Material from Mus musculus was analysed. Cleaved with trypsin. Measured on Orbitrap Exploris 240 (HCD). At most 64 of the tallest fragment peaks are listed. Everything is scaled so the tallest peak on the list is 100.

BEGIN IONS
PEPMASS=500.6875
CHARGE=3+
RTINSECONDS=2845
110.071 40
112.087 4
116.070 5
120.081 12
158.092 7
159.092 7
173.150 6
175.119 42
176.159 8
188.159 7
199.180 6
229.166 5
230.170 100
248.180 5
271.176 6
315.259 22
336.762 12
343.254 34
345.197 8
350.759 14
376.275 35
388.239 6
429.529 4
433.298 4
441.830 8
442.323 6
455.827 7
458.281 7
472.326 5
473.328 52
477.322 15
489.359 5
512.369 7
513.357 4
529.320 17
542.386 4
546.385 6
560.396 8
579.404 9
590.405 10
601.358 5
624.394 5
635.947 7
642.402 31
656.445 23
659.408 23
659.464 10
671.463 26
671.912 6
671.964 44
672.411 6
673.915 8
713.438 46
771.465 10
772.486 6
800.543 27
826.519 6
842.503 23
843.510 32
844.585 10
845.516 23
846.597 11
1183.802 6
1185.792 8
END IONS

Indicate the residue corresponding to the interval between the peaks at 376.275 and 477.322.
It works out to 101.047, which fits threonine (T) (residue mass 101.048).

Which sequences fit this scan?
(tmt)-LK(tmt)PILTK(tmt)
P(correct): 0.99

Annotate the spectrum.
mz,ion
230.170,intact tag
315.259,a1
343.254,b1
350.759,b2 2+
376.275,y1
455.827,b4 2+
477.322,y2
512.369,b5 2+
579.404,y6 2+
590.405,y3
800.543,y5

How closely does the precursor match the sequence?
By calculation the m/z is 500.6879, which means an error of -0.8 ppm.

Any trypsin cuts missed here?
Missed cleavages: none.

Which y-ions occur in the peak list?
y1, y2, y3, y5 and y6.